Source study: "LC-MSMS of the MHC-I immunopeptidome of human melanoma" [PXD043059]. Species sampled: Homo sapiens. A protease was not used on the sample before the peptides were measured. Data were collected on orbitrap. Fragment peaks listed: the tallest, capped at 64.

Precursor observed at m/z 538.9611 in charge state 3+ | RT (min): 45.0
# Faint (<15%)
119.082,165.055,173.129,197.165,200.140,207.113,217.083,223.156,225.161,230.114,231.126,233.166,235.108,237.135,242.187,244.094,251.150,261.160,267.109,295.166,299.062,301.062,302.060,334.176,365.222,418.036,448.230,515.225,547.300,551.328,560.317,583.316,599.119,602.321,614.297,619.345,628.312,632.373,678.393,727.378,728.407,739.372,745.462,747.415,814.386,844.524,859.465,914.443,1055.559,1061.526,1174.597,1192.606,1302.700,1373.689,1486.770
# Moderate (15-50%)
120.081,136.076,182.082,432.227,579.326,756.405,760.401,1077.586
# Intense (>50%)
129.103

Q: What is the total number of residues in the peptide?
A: 13 residues in total.

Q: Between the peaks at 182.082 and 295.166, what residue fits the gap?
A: Taking the difference yields 113.084, in agreement with leucine or isoleucine (L/I), residue mass 113.084.

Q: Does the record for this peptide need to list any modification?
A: No, none to report.

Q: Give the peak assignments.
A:
  120.081 F immonium
  136.076 Y immonium
  182.082 y1
  225.161 b2-NH3
  242.187 b2
  295.166 y2
  432.227 y3
  515.225 internal-FTEH
  560.317 y4
  602.321 b5-NH3
  619.345 b5
  728.407 a6
  739.372 b6-NH3
  756.405 b6
  760.401 y6
  859.465 y7
  1055.559 b9
  1302.700 b11-H2O
  1373.689 y11
  1486.770 y12

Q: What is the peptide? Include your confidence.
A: KLFTEHVAEKHIY 0.99

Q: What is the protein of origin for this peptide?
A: CDK2-associated and cullin domain-containing protein 1 (CACUL1, Q86Y37), residues 250 to 262.

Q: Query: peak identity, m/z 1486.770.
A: m/z 1486.770: y12, the last 12 residues (LFTEHVAEKHIY), charge 1+.